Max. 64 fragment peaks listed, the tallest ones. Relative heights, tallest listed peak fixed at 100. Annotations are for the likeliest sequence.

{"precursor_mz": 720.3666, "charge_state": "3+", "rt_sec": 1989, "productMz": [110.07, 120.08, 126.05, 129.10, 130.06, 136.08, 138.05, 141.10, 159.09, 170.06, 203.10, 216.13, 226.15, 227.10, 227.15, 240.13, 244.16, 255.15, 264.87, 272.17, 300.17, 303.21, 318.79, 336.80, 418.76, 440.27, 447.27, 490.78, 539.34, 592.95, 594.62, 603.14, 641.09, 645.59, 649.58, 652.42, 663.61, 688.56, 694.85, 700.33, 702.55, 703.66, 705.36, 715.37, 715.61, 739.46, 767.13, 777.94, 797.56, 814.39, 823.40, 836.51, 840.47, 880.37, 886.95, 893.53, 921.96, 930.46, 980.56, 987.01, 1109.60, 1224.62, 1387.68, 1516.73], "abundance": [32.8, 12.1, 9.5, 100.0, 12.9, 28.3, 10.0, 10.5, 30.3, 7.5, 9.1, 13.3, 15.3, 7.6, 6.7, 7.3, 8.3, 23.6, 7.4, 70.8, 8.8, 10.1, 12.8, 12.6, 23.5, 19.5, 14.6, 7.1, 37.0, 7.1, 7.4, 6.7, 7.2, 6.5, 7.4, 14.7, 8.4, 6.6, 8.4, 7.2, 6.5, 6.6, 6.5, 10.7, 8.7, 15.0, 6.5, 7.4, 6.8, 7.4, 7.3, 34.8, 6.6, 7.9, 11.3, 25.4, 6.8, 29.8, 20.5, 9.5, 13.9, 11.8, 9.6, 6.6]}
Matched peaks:
* 303.21 = y2
* 440.27 = y3
* 539.34 = y4
* 652.42 = y5
* 739.46 = y6
* 836.51 = y7
* 418.76 = y7²⁺
* 893.53 = y8
* 447.27 = y8²⁺
* 980.56 = y9
* 490.78 = y9²⁺
* 1109.60 = y10
* 1224.62 = y11
* 1387.68 = y12
* 1516.73 = y13
* 886.95 = y15²⁺
* 930.46 = y16²⁺
* 987.01 = y17²⁺
* 300.17 = b2
* 129.10 = y1-H2O
* 814.39 = y14-NH3²⁺
* 921.96 = y16-NH3²⁺
* 272.17 = a2
* 216.13 = internal SK
* 110.07 = H immonium
* 136.08 = Y immonium
* 159.09 = W immonium
Best candidate: WISKQEYDESGPSIVHRK - 0.99
PTMs: none
Formula: C96H147N27O30
Theoretical neutral mass: 2158.0807 Da
Precursor error: -1.3 ppm
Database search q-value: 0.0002
Observed mass: 2158.078 Da
Order not shown by the fragments: K4-Q5, R17-K18

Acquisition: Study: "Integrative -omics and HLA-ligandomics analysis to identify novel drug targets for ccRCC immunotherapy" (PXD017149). Sample source (organism): Homo sapiens. Data were acquired on peptides that had not been treated with a protease. These are HCD spectra acquired on LTQ Orbitrap.